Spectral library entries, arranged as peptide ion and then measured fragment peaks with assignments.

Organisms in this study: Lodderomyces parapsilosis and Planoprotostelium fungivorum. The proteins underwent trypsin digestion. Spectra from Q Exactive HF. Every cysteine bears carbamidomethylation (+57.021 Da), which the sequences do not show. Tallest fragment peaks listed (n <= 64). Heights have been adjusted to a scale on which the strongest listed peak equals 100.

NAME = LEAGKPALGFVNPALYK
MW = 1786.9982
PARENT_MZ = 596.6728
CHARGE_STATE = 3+
peak       Ion m/z    Int.       Annotation
1          129.10     100        y1-H2O
2          215.14     61         a2
3          120.08     52         imm(F)
4          169.10     47         PA internal
5          186.12     45         GK internal
6          591.35     41         y5
7          282.18     36         PAL internal
8          243.13     29         b2
9          310.18     28         y2
10         705.39     20         y6
11         141.10     18         PA-CO internal
12         136.08     18         imm(Y)
13         147.11     16         y1
14         212.10     14         NP internal
15         423.26     14         y3
16         283.14     13         NPA internal
17         1289.72    11         y12
18         699.38     11
19         396.23     10         NPAL internal
20         804.46     10         y7
21         130.09     9          y1-NH3
22         1009.55    9          y9 13C
23         417.25     9          LGFV internal
24         214.12     8          VN internal
25         1008.54    8          y9
26         458.27     8
27         146.10     8
28         486.27     7          PALGF internal
29         309.16     7
30         339.20     7          PALG internal
31         257.16     6
32         177.10     6          GF-CO internal
33         129.09     6
34         266.11     6
35         494.29     6          y4
36         445.24     6          PALY internal
37         580.28     6
38         585.34     5          PALGFV internal
39         292.17     5          y2-H2O
40         219.15     5
41         197.13     5
42         205.10     5          GF internal
43         304.17     5          GFV internal
44         1121.64    5          y10
45         837.48     5          b9
46         510.34     5
47         311.17     5
48         379.19     5
49         425.25     5
50         354.21     4          AGKP internal
51         742.42     4
52         187.14     4
53         538.33     4
54         484.24     4
55         197.17     4
56         805.44     4
57         365.25     3
58         984.57     3          b10
59         195.08     3
60         313.16     3
61         262.41     3
62         170.12     3
63         314.17     3          b3
64         148.92     3
//
Confidence in the match: 99%

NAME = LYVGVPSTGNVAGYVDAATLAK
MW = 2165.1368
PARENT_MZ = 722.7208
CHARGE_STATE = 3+
peak       Ion m/z    Int.       Annotation
1          136.08     100        imm(Y)
2          249.16     44         a2
3          277.15     39         b2
4          187.11     28
5          689.38     24         y7
6          457.21     22         PSTGN internal
7          788.45     19         y8
8          1008.54    15         y10
9          218.15     14         y2
10         432.28     14         y4
11         574.36     13         y6
12         556.27     13         PSTGNV internal
13         331.23     13         y3
14         320.16     12         YVG internal
15         1079.56    12         y11
16         270.18     12
17         157.10     12         VG internal
18         440.18     12
19         235.14     11
20         286.14     11         PST internal
21         218.55     11
22         454.23     10
23         532.31     9          b5
24         341.15     9
25         273.12     9          TGN internal
26         690.38     9
27         503.32     9          y5
28         487.29     8
29         1373.00    8
30         1408.32    8
31         458.20     8
32         193.10     8
33         214.28     7
34         147.11     7          y1
35         242.15     6
//
Confidence in the match: 99%